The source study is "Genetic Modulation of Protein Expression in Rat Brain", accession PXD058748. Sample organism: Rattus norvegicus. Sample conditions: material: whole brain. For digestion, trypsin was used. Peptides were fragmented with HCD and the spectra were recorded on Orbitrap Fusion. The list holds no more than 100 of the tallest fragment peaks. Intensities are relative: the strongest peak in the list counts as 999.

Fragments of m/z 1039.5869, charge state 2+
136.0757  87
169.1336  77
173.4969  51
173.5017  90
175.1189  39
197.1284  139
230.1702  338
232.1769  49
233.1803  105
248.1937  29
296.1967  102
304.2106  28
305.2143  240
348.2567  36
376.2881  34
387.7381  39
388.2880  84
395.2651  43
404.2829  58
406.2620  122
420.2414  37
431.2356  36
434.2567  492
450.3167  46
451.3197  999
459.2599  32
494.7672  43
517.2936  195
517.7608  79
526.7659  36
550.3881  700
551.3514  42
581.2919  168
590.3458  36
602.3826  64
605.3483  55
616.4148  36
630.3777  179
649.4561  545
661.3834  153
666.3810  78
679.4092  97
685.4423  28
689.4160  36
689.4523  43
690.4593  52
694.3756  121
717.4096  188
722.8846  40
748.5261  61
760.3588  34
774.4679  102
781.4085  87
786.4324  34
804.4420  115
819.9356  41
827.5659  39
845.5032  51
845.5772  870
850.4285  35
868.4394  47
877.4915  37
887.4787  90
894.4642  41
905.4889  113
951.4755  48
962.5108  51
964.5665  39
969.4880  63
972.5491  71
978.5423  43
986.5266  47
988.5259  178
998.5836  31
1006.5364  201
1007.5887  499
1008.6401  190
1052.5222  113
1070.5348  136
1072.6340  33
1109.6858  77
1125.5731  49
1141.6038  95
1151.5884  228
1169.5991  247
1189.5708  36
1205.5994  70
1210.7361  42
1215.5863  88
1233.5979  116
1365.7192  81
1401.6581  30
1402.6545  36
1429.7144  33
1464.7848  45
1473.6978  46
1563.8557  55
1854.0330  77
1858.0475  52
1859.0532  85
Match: [+304.2071]-EM[+15.9949]LSSTTYPVVVK[+304.2071] - 99%
Mods: a TMTpro tag on the N-terminus, oxidation on M2 and a TMTpro tag on K13; Molecular formula: C81[13C]14H158N16[15N]4O28S; Mass error: -1.6 ppm; Explained intensity: 69%; Bond coverage: 12 of 12; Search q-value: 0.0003; Protein's organism: Rattus norvegicus; Precursor neutral mass: 2077.159 Da; Order taken from the database: none
Labelled peaks:
* 136.0757 = imm Y
* 169.1336 = PV-CO internal
* 197.1284 = PV internal
* 296.1967 = PVV internal
* 305.2143 = tag ion
* 395.2651 = PVVV internal
* 406.2620 = a1
* 434.2567 = b1
* 451.3197 = y1
* 459.2599 = YPVV internal
* 517.2936 = b2-CH4SO
* 550.3881 = y2
* 581.2919 = b2
* 630.3777 = b3-CH4SO
* 649.4561 = y3
* 666.3810 = a3
* 694.3756 = b3
* 717.4096 = b4-CH4SO
* 748.5261 = y4
* 781.4085 = b4
* 804.4420 = b5-CH4SO
* 845.5772 = y5
* 850.4285 = b5-H2O
* 868.4394 = b5
* 905.4889 = b6-CH4SO
* 951.4755 = b6-H2O
* 969.4880 = b6
* 1006.5364 = b7-CH4SO
* 1007.5887 = p-CH4SO 2+
* 1008.6401 = y6
* 1052.5222 = b7-H2O
* 1070.5348 = b7
* 1109.6858 = y7
* 1169.5991 = b8-CH4SO
* 1205.5994 = a8
* 1210.7361 = y8
* 1215.5863 = b8-H2O
* 1233.5979 = b8
* 1365.7192 = b10-CH4SO
* 1429.7144 = b10
* 1464.7848 = b11-CH4SO
* 1563.8557 = b12-CH4SO